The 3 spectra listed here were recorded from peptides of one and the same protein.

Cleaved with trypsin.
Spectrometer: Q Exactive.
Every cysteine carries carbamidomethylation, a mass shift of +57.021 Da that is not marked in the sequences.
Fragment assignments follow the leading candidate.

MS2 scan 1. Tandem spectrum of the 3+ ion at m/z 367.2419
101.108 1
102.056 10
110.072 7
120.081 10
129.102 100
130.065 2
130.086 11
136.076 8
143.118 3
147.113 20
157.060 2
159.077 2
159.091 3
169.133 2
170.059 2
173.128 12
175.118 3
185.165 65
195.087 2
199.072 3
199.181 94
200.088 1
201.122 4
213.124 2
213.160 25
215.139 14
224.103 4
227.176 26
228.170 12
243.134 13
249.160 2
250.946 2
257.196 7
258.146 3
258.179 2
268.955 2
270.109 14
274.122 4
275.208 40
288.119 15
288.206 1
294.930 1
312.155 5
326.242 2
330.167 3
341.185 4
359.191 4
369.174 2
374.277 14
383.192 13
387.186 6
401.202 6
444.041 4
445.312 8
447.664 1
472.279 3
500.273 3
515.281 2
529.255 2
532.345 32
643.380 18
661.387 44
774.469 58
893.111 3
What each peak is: 147.113 -> y1 +K, 275.208 -> y2 +K, 374.277 -> y3 +V, 445.312 -> y4 +A, 532.345 -> y5 +S, 661.387 -> y6 +E, 774.469 -> y7 +L, 213.160 -> b2 +VL, 326.242 -> b3 +I, 129.102 -> y1-H2O, 130.086 -> y1-NH3, 257.196 -> y2-H2O, 258.179 -> y2-NH3, 643.380 -> y6-H2O, 185.165 -> a2, 159.077 -> SA internal, 199.181 -> LI-CO internal, 215.139 -> LE-CO internal, 227.176 -> LI internal, 228.170 -> VK internal, 243.134 -> LE internal, 258.146 -> SAV internal, 270.109 -> ESA-H2O internal, 288.119 -> ESA internal, 312.155 -> LES-H2O internal, 330.167 -> LES internal, 387.186 -> ESAV internal, 401.202 -> LESA internal, 101.108 -> imm K, 102.056 -> imm E
Sequence: VLILESAVKK
Confidence: 99%

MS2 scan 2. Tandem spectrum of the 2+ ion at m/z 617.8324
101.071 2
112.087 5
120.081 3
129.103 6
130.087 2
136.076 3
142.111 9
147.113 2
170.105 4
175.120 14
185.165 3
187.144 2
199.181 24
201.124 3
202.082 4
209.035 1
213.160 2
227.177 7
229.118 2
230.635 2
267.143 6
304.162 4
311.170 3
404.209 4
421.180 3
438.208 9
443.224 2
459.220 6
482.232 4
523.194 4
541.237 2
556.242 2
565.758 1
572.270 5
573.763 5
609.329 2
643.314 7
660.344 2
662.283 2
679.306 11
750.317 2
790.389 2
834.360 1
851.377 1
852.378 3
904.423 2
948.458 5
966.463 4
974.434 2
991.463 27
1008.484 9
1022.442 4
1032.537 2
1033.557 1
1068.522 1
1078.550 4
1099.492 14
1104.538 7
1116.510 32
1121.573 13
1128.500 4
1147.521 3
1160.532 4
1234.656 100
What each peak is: 175.120 -> y1 +R, 304.162 -> y2 +E, 660.344 -> y5 +AER, 404.209 -> y6(2+) +F, 1008.484 -> y8 +SN, 1121.573 -> y9 +L, 227.177 -> b2 +IL, 643.314 -> y5-NH3, 790.389 -> y6-NH3, 904.423 -> y7-NH3, 991.463 -> y8-NH3, 1104.538 -> y9-NH3, 199.181 -> a2, 1234.656 -> parent, 112.087 -> imm R-NH3, 120.081 -> imm F
Sequence: ILSNFAERER
Confidence: 99%

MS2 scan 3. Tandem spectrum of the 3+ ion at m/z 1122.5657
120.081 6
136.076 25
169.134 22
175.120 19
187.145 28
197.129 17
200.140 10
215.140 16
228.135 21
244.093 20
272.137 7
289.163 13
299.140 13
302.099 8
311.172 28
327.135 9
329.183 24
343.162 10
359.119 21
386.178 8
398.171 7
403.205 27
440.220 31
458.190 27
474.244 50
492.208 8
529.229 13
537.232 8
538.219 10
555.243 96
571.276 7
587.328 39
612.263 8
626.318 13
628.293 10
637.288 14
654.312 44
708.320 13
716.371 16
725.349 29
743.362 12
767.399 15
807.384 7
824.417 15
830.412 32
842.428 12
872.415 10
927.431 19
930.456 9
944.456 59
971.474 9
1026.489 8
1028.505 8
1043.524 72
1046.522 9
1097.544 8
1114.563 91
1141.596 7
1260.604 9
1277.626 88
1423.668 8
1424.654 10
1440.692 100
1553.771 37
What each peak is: 175.120 -> y1 +R, 289.163 -> y2 +N, 403.205 -> y3 +N, 474.244 -> y4 +A, 587.328 -> y5 +L, 716.371 -> y6 +E, 830.412 -> y7 +N, 944.456 -> y8 +N, 1043.524 -> y9 +V, 1114.563 -> y10 +A, 1277.626 -> y11 +Y, 1440.692 -> y12 +Y, 1553.771 -> y13 +I, 215.140 -> b2 +TI, 329.183 -> b3 +N, 743.362 -> b7, 842.428 -> b8 +V, 1046.522 -> b10 +FG, 272.137 -> y2-NH3, 386.178 -> y3-NH3, 927.431 -> y8-NH3, 1097.544 -> y10-NH3, 1260.604 -> y11-NH3, 1423.668 -> y12-NH3, 197.129 -> b2-H2O, 311.172 -> b3-H2O, 654.312 -> b6-H2O, 725.349 -> b7-H2O, 824.417 -> b8-H2O, 1028.505 -> b10-H2O, 1141.596 -> b11-H2O, 187.145 -> a2, 200.140 -> IN-CO internal, 228.135 -> IN internal, 244.093 -> NE internal, 299.140 -> YY-CO internal, 302.099 -> DDA internal, 327.135 -> YY internal, 343.162 -> NLD internal, 359.119 -> NED internal, 398.171 -> YYA internal, 440.220 -> IYY internal, 458.190 -> NLDD internal, 555.243 -> PVNED internal, 120.081 -> imm F, 136.076 -> imm Y
Sequence: TINLDDAVFGLPVNEDVIYYAVNNELANNR
Confidence: 99%

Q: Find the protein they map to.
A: Large ribosomal subunit protein uL4 (rplD, A0A0B7H216, Treponema phagedenis).

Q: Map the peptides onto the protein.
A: TINLDDAVFGLPVNEDVIYYAVNNELANNR (15-44), ILSNFAERER (141-150), VLILESAVKK (191-200).

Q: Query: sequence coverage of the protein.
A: 24% coverage, from 50 of 211 residues.